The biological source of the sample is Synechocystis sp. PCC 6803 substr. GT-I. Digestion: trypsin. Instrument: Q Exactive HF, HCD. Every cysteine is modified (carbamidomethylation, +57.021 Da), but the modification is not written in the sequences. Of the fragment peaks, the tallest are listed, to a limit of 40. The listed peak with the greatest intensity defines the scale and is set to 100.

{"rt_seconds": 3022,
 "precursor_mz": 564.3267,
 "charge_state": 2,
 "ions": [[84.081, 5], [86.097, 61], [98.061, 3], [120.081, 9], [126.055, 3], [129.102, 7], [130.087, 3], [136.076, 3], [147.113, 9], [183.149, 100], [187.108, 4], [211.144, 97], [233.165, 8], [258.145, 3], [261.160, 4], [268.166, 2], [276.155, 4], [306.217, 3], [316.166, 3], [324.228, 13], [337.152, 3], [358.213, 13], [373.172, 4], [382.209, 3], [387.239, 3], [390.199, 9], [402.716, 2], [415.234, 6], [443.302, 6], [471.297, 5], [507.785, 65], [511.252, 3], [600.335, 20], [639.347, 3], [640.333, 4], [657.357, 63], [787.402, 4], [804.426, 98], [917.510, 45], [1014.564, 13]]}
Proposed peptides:
1. LPLFGPLNEK 0.99
Chemical formula: C54H86N12O14
Precursor error: +0.2 ppm
Cleavages seen: 8 of 9
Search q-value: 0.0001
Protein: Pilin biogenesis protein (pilC, P74465)
Organism: Synechocystis sp.
Observed mass: 1126.639 Da
Residues the ladder does not order: P6-L7
Fragment ions: immonium K-NH3 84.08 | immonium L/I 86.10 | immonium F 120.08 | y1-H2O 129.10 | y1-NH3 130.09 | y1 147.11 | a2 183.15 | b2 211.14 | internal LF-CO 233.17 | y2-H2O 258.15 | internal LF 261.16 | internal GPL 268.17 | y2 276.16 | b3-H2O 306.22 | b3 324.23 | internal PLF 358.21 | y3-NH3 373.17 | internal GPLN 382.21 | y3 390.20 | y7^2 402.72 | internal PLFG 415.23 | a4 443.30 | b4 471.30 | y9^2 507.79 | y5 600.34 | y6-H2O 639.35 | y6-NH3 640.33 | y6 657.36 | y7-NH3 787.40 | y7 804.43 | y8 917.51 | y9 1014.56